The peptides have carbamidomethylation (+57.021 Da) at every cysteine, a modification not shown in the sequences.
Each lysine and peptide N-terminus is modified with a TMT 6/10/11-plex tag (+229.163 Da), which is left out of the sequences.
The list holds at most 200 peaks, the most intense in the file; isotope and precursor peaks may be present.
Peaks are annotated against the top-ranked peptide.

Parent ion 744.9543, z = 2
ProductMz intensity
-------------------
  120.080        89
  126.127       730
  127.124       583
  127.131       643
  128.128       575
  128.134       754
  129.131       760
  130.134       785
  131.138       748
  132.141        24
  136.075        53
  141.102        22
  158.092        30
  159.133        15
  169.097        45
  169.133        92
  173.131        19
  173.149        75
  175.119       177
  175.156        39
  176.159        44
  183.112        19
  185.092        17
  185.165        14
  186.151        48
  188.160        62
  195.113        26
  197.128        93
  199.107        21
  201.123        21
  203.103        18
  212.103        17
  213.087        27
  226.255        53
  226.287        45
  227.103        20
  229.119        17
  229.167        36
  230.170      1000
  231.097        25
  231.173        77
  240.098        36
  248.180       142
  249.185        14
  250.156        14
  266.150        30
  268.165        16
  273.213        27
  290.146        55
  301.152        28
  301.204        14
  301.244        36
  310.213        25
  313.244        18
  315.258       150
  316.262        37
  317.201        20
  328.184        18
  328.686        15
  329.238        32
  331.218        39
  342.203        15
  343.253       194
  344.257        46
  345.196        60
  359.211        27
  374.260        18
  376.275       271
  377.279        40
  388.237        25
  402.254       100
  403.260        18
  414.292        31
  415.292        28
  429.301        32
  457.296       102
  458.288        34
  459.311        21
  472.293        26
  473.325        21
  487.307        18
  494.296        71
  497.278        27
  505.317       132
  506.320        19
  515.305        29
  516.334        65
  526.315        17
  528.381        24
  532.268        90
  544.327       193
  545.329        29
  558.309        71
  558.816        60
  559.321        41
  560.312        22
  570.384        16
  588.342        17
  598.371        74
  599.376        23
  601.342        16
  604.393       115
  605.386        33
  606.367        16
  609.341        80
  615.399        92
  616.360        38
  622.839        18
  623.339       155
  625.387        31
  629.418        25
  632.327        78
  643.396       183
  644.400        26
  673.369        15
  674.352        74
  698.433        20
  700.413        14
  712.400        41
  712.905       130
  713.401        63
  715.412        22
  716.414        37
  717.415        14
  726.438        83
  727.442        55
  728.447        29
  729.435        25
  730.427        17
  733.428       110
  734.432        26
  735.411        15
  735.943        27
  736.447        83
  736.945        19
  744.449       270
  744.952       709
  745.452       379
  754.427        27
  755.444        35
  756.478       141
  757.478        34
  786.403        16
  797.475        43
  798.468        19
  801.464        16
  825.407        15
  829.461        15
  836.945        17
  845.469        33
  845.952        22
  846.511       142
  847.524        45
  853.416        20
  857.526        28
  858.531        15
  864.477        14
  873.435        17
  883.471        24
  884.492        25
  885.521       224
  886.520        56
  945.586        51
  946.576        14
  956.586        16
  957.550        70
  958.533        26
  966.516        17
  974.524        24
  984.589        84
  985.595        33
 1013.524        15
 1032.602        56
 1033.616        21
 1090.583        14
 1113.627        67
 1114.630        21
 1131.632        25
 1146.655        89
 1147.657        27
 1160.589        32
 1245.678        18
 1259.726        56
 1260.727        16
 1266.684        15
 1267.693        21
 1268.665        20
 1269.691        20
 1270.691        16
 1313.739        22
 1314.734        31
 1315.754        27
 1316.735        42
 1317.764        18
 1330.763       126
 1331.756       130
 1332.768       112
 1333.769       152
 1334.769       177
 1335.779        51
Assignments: 230.170 is whole tag, 130.134 is reporter, 129.131 is reporter, 128.134 is reporter, 131.138 is reporter, 126.127 is reporter, 744.952 is parent^2, 127.131 is reporter, 127.124 is reporter, 128.128 is reporter, 745.452 is parent^2 M+1, 376.275 is y1, 885.521 is b6, 343.253 is b1, 544.327 is b3, 643.396 is b4, 315.258 is a1, 846.511 is y5, 756.478 is b5, 505.317 is y2, 733.428 is y4, 457.296 is b2, 615.399 is a4, 1146.655 is y8, 984.589 is b7, 736.447 is parent-NH3^2, 231.173 is whole tag M+1, 1113.627 is b8, 516.334 is a3, 886.520 is b6 M+1, 1032.602 is y7, 945.586 is y6, 344.257 is b1 M+1, 377.279 is y1 M+1, 316.262 is a1 M+1, 757.478 is b5 M+1, 985.595 is b7 M+1, 429.301 is a2, 625.387 is b4-H2O, 545.329 is b3 M+1, 857.526 is a6, 301.152 is NSV internal, 1147.657 is y8 M+1, 735.943 is parent-H2O^2, 734.432 is y4 M+1, 644.400 is b4 M+1, 132.141 is reporter M+1, 715.412 is y4-H2O, 1114.630 is b8 M+1, 506.320 is y2 M+1, 736.945 is parent-NH3^2 M+1, 487.307 is y2-H2O, 526.315 is b3-H2O, 342.203 is VLE internal, 858.531 is a6 M+1
Top candidate: LNSVLEVEK
Reliability: 99%
Mods: only the fixed ones | Precursor error: -1.6 ppm | Bonds covered: 8 of 8 | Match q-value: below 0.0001 | Protein's organism: Homo sapiens

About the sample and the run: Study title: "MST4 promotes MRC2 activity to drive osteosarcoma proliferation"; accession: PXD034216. The biological source of the sample is Homo sapiens. Proteins were cut into peptides with trypsin. Fragment spectra were generated by HCD and measured on Orbitrap Fusion.